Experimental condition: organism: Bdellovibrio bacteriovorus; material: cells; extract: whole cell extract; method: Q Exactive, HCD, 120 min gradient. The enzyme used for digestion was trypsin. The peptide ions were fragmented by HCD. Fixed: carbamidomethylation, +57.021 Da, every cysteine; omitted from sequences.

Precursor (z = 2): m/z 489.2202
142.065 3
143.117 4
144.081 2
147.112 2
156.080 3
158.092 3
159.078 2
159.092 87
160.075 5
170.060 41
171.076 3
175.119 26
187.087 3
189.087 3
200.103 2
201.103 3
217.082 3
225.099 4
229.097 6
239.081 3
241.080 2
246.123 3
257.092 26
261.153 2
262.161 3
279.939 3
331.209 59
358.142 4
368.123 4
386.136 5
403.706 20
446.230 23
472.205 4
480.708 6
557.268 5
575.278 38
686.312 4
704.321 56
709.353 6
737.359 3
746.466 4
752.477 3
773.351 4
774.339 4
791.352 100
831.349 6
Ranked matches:
1. WSEEDGVR	99%
Mods: none
Elemental formula: C41H60N12O16
Monoisotopic mass: 976.4250 Da
Backbone bonds with an ion: 5 of 7
Precursor neutral mass: 976.426 Da
Residues the ladder does not order: E4-D5, G6-V7
Fragment ions:
  158.092 y1-17
  159.092 imm. W
  175.119 y1
  189.087 int SE-28
  217.082 int SE
  246.123 a2
  331.209 y3
  480.708 p-17^2
  557.268 y5-18
  575.278 y5
  686.312 y6-18
  704.321 y6
  791.352 y7